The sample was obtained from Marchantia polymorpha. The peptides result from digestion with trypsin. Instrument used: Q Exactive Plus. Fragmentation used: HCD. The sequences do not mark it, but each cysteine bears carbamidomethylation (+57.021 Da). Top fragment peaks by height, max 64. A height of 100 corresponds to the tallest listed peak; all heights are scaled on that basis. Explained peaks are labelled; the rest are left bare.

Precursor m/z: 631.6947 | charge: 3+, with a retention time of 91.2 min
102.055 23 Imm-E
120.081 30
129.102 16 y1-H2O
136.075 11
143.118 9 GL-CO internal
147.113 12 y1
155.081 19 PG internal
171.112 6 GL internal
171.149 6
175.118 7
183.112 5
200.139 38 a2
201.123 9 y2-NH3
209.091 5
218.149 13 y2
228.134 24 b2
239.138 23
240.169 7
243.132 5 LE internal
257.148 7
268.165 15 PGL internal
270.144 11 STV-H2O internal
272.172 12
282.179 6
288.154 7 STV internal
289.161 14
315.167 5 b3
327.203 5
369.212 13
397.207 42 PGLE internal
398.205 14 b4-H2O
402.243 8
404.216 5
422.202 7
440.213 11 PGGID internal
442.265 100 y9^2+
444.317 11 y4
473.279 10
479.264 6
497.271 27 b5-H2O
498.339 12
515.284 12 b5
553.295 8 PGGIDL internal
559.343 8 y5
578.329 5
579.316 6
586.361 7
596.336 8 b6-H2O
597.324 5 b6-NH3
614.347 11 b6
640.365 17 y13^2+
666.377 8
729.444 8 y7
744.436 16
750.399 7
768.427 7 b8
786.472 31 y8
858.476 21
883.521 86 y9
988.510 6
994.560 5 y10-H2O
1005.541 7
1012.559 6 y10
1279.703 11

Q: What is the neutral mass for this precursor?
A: 1892.062 Da. Working: subtract the proton mass 1.00728 from the m/z, then multiply by 3.

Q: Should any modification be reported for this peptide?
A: None.

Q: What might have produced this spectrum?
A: NLSTVVPGLEPGGIDLLAK
ID confidence: 0.99
Runners-up: -

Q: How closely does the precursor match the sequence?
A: The deviation from the calculated m/z of 631.6946 is +0.2 ppm.

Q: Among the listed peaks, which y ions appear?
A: y1, y2, y4, y5, y7, y8, y9, y10 and y13.